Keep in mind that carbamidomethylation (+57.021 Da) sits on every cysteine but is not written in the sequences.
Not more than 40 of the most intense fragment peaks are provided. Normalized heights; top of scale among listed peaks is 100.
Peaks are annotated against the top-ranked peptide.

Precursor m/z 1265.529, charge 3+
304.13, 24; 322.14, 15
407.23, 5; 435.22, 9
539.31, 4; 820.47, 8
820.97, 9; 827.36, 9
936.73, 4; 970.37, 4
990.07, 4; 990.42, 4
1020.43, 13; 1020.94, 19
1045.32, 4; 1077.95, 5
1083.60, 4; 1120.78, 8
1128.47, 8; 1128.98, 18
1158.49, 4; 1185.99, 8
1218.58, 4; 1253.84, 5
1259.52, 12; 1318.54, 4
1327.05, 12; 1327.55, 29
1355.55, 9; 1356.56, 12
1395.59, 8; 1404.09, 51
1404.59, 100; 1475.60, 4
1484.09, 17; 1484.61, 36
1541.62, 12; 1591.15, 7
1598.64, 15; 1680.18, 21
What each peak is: 539.31 = y4, 1218.58 = y11, 1020.43 = y17++, 1077.95 = y18++ +D, 1128.47 = y19++ +T, 1185.99 = y20++ +D, 1327.05 = y23++ +PGQ, 1355.55 = y24++ +G, 1404.09 = y25++ +P, 1484.09 = y26++ +C, 1541.62 = y27++ +D, 1598.64 = y28++ +N, 1680.18 = y29++ +Y, 322.14 = b3 +GTY, 435.22 = b4 +L, 827.36 = b7 +YND, 1318.54 = y23-NH3++, 1395.59 = y25-NH3++, 304.13 = b3-H2O, 970.37 = b8-NH3, 407.23 = a4, 1259.52 = parent-NH3+++, 1128.98 = y19++ isotope, 1327.55 = y23++ isotope, 1404.59 = y25++ isotope, 1484.61 = y26++ isotope
Best match: GTYLYNDCPGPGQDTDCRECESGSFTASENHLR as its M+1 isotope [fairly high, 90%]
Elemental formula: C154H229N47O60S3
Monoisotopic mass: 3792.5475 Da
Source protein: Tumor necrosis factor receptor superfamily member 1A (TNFRSF1A, P19438)
Species: Homo sapiens
Neutral mass: 3793.565 Da (M+1 peak)

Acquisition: Biological source: Homo sapiens. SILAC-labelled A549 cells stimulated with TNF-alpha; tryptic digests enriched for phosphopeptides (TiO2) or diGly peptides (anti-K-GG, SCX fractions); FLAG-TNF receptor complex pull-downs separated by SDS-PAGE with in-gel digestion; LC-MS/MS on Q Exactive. Sample conditions: strain: A549; material: cells; treatment: TNF-alpha; extract: FLAG-TNF receptor complex pull-down, in-gel digestion; method: SILAC labelling; fraction: 6. Proteins were proteolysed with trypsin. Fragmentation technique: HCD.